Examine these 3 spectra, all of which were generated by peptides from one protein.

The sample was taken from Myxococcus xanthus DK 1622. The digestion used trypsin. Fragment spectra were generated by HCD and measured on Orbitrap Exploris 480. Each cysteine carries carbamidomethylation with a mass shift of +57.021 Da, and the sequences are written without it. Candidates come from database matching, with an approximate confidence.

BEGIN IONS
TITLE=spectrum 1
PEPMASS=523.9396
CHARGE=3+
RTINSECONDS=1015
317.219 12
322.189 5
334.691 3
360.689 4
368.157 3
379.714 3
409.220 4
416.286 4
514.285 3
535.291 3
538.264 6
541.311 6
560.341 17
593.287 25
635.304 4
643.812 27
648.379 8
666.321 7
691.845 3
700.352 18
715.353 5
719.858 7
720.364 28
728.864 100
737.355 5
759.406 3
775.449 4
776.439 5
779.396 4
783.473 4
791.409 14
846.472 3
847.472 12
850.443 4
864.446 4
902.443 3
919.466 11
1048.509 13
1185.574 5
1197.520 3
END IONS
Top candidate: LGITHEQACGSVGLK
ID confidence: confident
Competing matches: none found
Annotation: 317.219 y3; 360.689 y7 2+; 368.157 int(THE); 409.220 int(GITH); 416.286 y4; 560.341 y6; 593.287 y11 2+; 635.304 y12-NH3 2+; 643.812 y12 2+; 691.845 y13-NH3 2+; 700.352 y13 2+; 719.858 y14-H2O 2+; 720.364 y7; 728.864 y14 2+; 791.409 y8; 850.443 b8; 902.443 y9-NH3; 919.466 y9; 1048.509 y10; 1185.574 y11
Another precursor seems to contribute: AEAQLM[Oxidation]LQK/2 at m/z 524.28, with 535.291 y4; 648.379 y5; 776.439 y6; 847.472 y7

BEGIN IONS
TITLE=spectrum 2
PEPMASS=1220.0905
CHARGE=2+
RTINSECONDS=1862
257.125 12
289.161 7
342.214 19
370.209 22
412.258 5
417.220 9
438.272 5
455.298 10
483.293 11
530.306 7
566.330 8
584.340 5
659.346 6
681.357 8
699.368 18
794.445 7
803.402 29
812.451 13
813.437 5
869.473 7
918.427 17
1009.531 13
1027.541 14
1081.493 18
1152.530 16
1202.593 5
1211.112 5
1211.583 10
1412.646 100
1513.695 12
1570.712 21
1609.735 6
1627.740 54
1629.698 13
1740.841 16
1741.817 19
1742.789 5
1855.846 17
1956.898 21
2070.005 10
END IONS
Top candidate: AAGGILTDLGGTPYAYDGSELQNR
ID confidence: confident
Competing matches: none found
Annotation: 257.125 b4; 289.161 y2; 342.214 a5; 370.209 b5; 417.220 y3; 455.298 a6; 483.293 b6; 530.306 y4; 566.330 b7-H2O; 584.340 b7; 659.346 y5; 681.357 b8-H2O; 699.368 b8; 794.445 b9-H2O; 803.402 y7; 812.451 b9; 869.473 b10; 918.427 y8; 1009.531 b12-H2O; 1027.541 b12; 1081.493 y9; 1152.530 y10; 1211.583 p-NH3 2+; 1412.646 y12; 1513.695 y13; 1570.712 y14; 1609.735 y15-H2O; 1627.740 y15; 1855.846 y17; 1956.898 y18

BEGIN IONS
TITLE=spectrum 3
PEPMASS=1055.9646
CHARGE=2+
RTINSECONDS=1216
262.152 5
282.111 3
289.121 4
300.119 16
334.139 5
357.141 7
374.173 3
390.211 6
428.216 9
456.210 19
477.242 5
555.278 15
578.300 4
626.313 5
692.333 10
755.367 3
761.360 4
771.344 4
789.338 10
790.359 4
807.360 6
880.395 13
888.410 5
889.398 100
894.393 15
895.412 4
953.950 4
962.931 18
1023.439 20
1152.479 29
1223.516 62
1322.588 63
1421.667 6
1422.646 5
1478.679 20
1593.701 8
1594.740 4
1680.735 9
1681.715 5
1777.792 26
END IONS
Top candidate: DAFPSDGVVAEESDNTSGASR
ID confidence: confident
Competing matches: none found
Annotation: 262.152 y2; 282.111 int(PSD-H2O); 300.119 int(PSD); 334.139 b3; 357.141 int(PSDG); 390.211 y4; 456.210 int(PSDGV); 477.242 y5; 555.278 int(PSDGVV); 692.333 y7; 789.338 b8; 807.360 y8; 880.395 y18-H2O 2+; 888.410 b9; 889.398 y18 2+; 894.393 y9; 962.931 y19 2+; 1023.439 y10; 1152.479 y11; 1223.516 y12; 1322.588 y13; 1421.667 y14; 1478.679 y15; 1593.701 y16; 1680.735 y17; 1777.792 y18

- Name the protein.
  3'(2'),5-bisphosphonucleoside 3'(2')-phosphohydrolase (MXAN_2369, Q1D9T4).

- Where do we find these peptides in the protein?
  DAFPSDGVVAEESDNTSGASR (59-79), LGITHEQACGSVGLK (178-192), AAGGILTDLGGTPYAYDGSELQNR (225-248).

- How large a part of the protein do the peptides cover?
  The coverage comes to 60 of 277 residues, or 22%.